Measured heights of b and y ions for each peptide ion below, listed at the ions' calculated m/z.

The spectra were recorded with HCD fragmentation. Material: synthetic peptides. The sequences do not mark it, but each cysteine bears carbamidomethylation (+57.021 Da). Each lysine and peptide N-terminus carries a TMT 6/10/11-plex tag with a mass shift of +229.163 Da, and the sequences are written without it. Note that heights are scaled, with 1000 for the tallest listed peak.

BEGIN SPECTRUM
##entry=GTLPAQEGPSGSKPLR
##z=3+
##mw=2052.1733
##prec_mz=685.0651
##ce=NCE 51
m/z (Th),abundance,Annotation
175.119,250,y1
287.192,260,b1
288.203,30,y2
385.256,140,y3
388.239,890,b2
501.323,1000,b3
564.340,20,y9 2+
598.376,70,b4
669.413,150,b5
742.514,20,y4
797.472,40,b6
886.567,30,y6
926.514,20,b7
973.599,40,y7
1070.652,20,y8
1127.673,50,y9
1256.716,10,y10
END SPECTRUM

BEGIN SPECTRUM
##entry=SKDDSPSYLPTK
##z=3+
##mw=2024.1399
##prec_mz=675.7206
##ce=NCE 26
m/z (Th),abundance,Annotation
287.692,120,y3 2+
344.234,20,y4 2+
376.276,50,y1
395.247,150,b3 2+
452.761,700,b4 2+
477.323,40,y2
496.277,120,b5 2+
517.808,20,y7 2+
544.803,10,b6 2+
574.376,800,y3
588.319,130,b7 2+
669.851,450,b8 2+
687.460,120,y4
726.393,1000,b9 2+
774.919,10,b10 2+
825.443,20,b11 2+
850.524,30,y5
904.514,20,b4
937.556,30,y6
991.546,30,b5
1034.608,50,y7
1121.640,190,y8
1175.631,10,b7
1236.667,40,y9
1338.694,30,b8
1451.778,40,b9
END SPECTRUM

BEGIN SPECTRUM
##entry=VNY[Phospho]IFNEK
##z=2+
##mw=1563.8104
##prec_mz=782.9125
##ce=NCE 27
m/z (Th),abundance,Annotation
329.239,1000,b1
376.276,870,y1
443.282,190,b2
505.318,350,y2
618.797,40,y7 2+
619.361,200,y3
686.311,170,b3
766.430,300,y4
799.395,250,b4
879.514,140,y5
946.464,100,b5
1060.507,110,b6
1122.543,70,y6
1189.549,220,b7
1236.586,380,y7
END SPECTRUM

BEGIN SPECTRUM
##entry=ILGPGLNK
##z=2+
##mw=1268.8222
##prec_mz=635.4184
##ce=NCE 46
m/z (Th),abundance,Annotation
343.254,1000,b1
376.276,320,y1
456.338,360,b2
490.319,330,y2
513.360,240,b3
603.403,110,y3
610.413,20,b4
660.424,120,y4
667.434,110,b5
757.477,230,y5
780.518,30,b6
814.498,260,y6
894.561,20,b7
927.582,100,y7
END SPECTRUM

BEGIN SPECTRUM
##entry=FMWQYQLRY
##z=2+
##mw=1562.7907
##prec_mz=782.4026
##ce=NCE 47
m/z (Th),abundance,Annotation
338.182,60,y2
377.239,770,b1
451.266,40,y3
508.279,1000,b2
579.325,110,y4
694.358,470,b3
742.388,50,y5
822.417,510,b4
870.447,40,y6
985.480,60,b5
1056.526,40,y7
1187.567,50,y8
END SPECTRUM

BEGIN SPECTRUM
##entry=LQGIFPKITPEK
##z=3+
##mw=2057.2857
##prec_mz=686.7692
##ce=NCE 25
m/z (Th),abundance,Annotation
602.371,667,y3
621.902,333,b7 2+
635.910,667,y7 2+
678.444,667,b8 2+
703.419,333,y4
728.968,1000,b9 2+
788.487,333,b5
858.527,667,y11 2+
END SPECTRUM

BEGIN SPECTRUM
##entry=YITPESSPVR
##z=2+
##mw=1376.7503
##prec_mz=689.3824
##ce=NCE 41
m/z (Th),abundance,Annotation
175.119,740,y1
274.187,30,y2
371.240,230,y3
386.203,10,y7 2+
393.234,1000,b1
458.272,120,y4
506.318,590,b2
545.304,490,y5
607.365,760,b3
674.347,50,y6
771.400,390,y7
833.461,200,b5
872.447,170,y8
920.493,120,b6
985.531,270,y9
1007.525,110,b7
1104.578,30,b8
END SPECTRUM

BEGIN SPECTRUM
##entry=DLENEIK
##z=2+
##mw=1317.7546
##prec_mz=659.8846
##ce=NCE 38
m/z (Th),abundance,Annotation
345.197,1000,b1
376.276,850,y1
458.281,280,b2
489.360,430,y2
587.324,400,b3
618.402,150,y3
701.367,240,b4
732.445,240,y4
830.409,480,b5
861.488,130,y5
943.493,160,b6
974.572,140,y6
END SPECTRUM

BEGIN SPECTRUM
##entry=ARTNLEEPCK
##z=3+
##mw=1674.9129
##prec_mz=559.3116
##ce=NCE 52
m/z (Th),abundance,Annotation
229.158,178,b2 2+
268.657,27,y2 2+
279.682,68,b3 2+
301.207,534,b1
317.183,55,y3 2+
336.703,452,b4 2+
376.276,986,y1
393.245,110,b5 2+
457.308,82,b2
457.766,384,b6 2+
522.288,123,b7 2+
536.306,1000,y2
558.356,82,b3
570.814,27,b8 2+
633.359,589,y3
672.399,178,b4
762.402,55,y4
785.483,82,b5
914.526,178,b6
1043.568,41,b7
END SPECTRUM